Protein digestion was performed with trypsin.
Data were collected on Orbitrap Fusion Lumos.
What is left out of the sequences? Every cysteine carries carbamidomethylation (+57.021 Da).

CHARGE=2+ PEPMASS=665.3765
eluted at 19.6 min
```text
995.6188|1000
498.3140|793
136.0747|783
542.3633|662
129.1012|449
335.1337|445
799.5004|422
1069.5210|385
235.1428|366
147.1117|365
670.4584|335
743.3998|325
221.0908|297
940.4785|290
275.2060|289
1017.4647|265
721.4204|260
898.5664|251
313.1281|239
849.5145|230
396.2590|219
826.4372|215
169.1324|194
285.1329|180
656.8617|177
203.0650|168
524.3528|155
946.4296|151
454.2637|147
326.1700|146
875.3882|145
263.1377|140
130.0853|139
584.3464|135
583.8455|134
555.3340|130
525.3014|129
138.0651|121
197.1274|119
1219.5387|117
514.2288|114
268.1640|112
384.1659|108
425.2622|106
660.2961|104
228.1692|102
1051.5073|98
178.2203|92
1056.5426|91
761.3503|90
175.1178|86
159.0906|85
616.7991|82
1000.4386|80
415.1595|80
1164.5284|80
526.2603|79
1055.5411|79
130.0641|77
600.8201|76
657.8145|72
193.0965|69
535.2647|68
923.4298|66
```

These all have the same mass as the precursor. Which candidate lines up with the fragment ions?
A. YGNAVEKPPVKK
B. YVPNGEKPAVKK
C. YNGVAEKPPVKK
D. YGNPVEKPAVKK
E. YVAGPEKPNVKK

Chosen: D (YGNPVEKPAVKK).

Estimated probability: 99%
Fragment matches:
129.10,y1-H2O
130.09,y1-NH3
136.07,imm. Y
147.11,y1
169.13,int(PV-CO)
193.10,a2
197.13,int(PV)
221.09,b2
228.17,int(VK)
268.16,int(PAV)
275.21,y2
326.17,int(PVE)
335.13,b3
396.26,int(KPAV)
415.16,b4-NH3
454.26,int(PVEK)
498.31,y9 2+
514.23,b5-NH3
542.36,y5
555.33,y10 2+
583.85,y11 2+
584.35,y11 2+ M+1
656.86,precursor-NH3 2+
660.30,b6
670.46,y6
799.50,y7
898.57,y8
995.62,y9
1055.54,b10
1056.54,b10 M+1